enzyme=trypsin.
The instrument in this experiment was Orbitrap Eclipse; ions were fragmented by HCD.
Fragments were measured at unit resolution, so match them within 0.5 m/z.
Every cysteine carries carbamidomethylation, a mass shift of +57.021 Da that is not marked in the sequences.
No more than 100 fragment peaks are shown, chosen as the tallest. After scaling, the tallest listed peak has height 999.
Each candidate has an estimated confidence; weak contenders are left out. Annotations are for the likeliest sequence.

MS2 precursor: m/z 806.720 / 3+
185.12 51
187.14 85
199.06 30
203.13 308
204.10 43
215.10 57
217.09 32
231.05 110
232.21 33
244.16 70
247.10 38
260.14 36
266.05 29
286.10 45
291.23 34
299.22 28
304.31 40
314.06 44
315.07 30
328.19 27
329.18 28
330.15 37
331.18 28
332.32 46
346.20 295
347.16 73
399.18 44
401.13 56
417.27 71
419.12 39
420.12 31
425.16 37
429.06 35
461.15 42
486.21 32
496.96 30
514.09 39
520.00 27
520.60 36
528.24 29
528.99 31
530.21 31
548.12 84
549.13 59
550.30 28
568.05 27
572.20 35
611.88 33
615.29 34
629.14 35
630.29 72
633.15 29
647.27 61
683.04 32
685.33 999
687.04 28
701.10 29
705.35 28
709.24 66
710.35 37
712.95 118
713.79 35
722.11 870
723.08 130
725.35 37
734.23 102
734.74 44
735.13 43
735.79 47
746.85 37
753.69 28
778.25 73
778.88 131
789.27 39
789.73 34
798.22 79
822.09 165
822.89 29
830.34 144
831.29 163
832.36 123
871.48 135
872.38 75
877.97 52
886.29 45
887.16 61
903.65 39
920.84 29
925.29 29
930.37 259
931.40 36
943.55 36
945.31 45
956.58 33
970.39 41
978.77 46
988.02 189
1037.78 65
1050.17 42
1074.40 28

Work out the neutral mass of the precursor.
2417.138 Da = 3 × (m/z − 1.00728).

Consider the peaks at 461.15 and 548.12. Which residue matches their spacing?
For a gap of 86.97, the match is serine (S), with residue mass 87.03.

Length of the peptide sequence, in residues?
23 residues long.

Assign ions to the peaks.
mz,ion
260.14,y2 +LK
461.15,y4 +SN
548.12,y5 +S
734.23,y7 +SV
871.48,y8 +H
722.11,y14^2+
778.88,y15^2+ +L
822.09,y16^2+ +S
930.37,y18^2+ +SE
231.05,b2 +VM
346.20,b3 +D
712.95,y14-18^2+
203.13,a2
872.38,y8 M+1

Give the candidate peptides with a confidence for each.
VMDVDSESLPSSSNVHSVSSNLK
Conf.: near certain
Not ruled out: none